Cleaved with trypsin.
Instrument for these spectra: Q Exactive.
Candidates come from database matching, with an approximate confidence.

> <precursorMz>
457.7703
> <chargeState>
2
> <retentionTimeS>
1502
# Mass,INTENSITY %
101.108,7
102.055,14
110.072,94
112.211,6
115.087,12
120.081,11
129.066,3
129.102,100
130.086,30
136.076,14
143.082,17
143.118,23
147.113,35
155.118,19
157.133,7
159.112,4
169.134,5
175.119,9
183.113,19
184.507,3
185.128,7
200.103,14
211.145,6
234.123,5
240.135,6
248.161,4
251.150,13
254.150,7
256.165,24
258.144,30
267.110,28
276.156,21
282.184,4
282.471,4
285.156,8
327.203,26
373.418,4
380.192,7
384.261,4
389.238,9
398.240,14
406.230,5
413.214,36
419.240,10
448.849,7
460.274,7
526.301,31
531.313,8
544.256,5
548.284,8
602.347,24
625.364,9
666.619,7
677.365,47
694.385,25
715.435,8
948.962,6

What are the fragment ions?
147.113 is y1 +K; 248.161 is y2 +T; 406.230 is y4 +GT; 602.347 is y6 +PV; 715.435 is y7 +I; 143.082 is b2 +AA; 200.103 is b3 +G; 129.102 is y1-H2O; 130.086 is y1-NH3; 115.087 is a2; 101.108 is imm(K)

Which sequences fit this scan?
AAGIPVGTTK
Estimated confidence: 99%
Probably mixed in: KAAIAAIEK (2+), giving 276.156 is y2; 384.261 is b4; 389.238 is y3; 460.274 is y4; 531.313 is y5